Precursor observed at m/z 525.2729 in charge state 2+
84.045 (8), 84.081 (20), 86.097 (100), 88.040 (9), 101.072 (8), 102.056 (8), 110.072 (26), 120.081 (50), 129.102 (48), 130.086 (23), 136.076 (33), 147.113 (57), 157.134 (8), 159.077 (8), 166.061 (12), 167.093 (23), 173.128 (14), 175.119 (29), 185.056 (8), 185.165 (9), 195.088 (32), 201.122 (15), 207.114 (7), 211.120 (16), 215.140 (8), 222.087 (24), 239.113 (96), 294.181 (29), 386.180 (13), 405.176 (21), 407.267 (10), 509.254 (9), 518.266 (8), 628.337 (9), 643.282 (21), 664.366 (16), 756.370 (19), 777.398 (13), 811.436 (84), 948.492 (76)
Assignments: 84.045 = E-H2O immonium, 84.081 = K-NH3 immonium, 86.097 = L/I immonium, 101.072 = Q immonium, 102.056 = E immonium, 110.072 = H immonium, 120.081 = F immonium, 129.102 = y(1)-H2O+, 130.086 = y(1)-NH3+, 147.113 = y(1)+, 211.120 = a(2)+, 239.113 = b(2)+, 294.181 = y(2)+, 386.180 = b(3)+, 405.176 = internal FEQ, 407.267 = y(3)+, 643.282 = b(5)+, 664.366 = y(5)+, 756.370 = b(6)+, 811.436 = y(6)+, 948.492 = y(7)+
Best candidate: THFEQLFK (very high)
Modifications: none | Chemical formula: C50H72N12O13 | Calculated mass: 1048.5342 Da | Precursor error: -2.8 ppm | Intensity explained: 73% | Cleavages seen: 6 of 7 | Stretches of unproven order: E4-Q5

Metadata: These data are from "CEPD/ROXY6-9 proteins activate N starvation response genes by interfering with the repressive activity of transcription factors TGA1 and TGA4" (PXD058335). The biological source of the sample is Arabidopsis thaliana. Sample conditions: strain: Col-0; material: root; treatment: biotin 150 µM, 1 h; extract: streptavidin pull-down of biotinylated proteins. The digesting enzyme was trypsin. The instrument used was Q Exactive HF. Charge deconvolution was applied to those fragments whose charge was readable.